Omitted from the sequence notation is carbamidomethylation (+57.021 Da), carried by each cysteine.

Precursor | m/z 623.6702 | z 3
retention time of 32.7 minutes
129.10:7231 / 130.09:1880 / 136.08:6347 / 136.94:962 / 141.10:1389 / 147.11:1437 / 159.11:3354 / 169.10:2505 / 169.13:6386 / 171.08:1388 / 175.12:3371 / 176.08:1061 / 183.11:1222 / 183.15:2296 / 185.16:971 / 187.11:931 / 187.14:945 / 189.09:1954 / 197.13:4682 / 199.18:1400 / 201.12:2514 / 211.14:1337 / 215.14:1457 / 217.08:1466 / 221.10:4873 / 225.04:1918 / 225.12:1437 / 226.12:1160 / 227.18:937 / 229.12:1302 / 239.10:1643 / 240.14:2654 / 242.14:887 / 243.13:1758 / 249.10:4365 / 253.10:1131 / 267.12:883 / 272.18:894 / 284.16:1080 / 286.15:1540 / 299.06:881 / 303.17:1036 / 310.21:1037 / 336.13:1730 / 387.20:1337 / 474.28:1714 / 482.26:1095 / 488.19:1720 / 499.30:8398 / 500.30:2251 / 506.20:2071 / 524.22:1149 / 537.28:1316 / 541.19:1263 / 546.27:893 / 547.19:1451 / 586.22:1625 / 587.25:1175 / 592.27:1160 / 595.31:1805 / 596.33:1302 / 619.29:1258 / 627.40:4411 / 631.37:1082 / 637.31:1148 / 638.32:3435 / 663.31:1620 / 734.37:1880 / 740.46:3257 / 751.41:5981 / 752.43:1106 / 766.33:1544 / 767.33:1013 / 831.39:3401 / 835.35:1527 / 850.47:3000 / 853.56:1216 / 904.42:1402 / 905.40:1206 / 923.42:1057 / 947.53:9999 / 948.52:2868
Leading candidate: [Gln->pyro-Glu]-QHSSTLESYLIKPVQR (confidence 0.99)
Modified residues: cyclisation to pyroglutamate on the N-terminus
Formula: C83H133N23O26
Calculated mass: 1867.9792 Da
Cleavages seen: 12 of 15
From protein: Rho guanine nucleotide exchange factor TIAM2 (Tiam2, Q6ZPF3)
Location: 1257-1272
Taxon: Mus musculus
Fragment assignments:
m/z 136.08: immonium Y
m/z 175.12: y1
m/z 221.10: a2
m/z 249.10: b2
m/z 286.15: y2-17
m/z 303.17: y2
m/z 336.13: b3
m/z 499.30: y4
m/z 500.30: y8-17^2
m/z 506.20: b5-18
m/z 524.22: b5
m/z 619.29: b6-18
m/z 627.40: y5
m/z 637.31: b6
m/z 734.37: b13^2
m/z 740.46: y6
m/z 766.33: b7
m/z 835.35: b8-18
m/z 853.56: y7

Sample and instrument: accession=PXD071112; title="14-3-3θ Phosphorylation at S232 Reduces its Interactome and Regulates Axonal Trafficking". The sample material stems from Mus musculus. The proteins were cleaved with trypsin. Recorded with HCD fragmentation (instrument: LTQ Orbitrap Velos).